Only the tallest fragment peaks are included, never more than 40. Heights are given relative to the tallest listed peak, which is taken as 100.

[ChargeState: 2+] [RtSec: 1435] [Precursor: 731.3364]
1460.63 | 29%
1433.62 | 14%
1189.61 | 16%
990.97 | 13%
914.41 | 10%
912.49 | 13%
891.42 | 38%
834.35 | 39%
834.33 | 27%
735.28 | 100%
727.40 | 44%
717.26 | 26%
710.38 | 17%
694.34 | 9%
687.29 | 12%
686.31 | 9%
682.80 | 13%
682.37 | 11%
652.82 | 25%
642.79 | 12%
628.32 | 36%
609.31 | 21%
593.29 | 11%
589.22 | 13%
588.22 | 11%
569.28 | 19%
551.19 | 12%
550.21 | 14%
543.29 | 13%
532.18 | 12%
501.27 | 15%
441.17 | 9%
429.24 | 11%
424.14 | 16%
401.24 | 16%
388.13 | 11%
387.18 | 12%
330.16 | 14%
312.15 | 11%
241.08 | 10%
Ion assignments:
mz,ion
550.21,y5
735.28,y7
834.35,y8
330.16,b3
429.24,b4
628.32,b6
727.40,b7
912.49,b9
388.13,y3-H2O
532.18,y5-H2O
717.26,y7-H2O
312.15,b3-H2O
710.38,b7-NH3
Proposed peptide: LTDVAQVGQGSEEE, 0.90
PTMs: none; Formula: C59H96N16O27; Calculated mass: 1460.6631 Da; Explained intensity: 45%; Bond coverage: 5 of 13; Protein: Cation/multidrug efflux pump AcrB (acrB, A0A0H3CCS3); Protein's organism: Caulobacter vibrioides; Observed mass: 1460.658 Da; Residues the ladder does not order: L1-D3, A5-Q6, G8-Q9, G10-E14

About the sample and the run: The sample is from Caulobacter vibrioides NA1000. Experimental condition: strain: NA1000; medium: PYE. Proteins were digested with trypsin. Acquired on timsTOF Pro.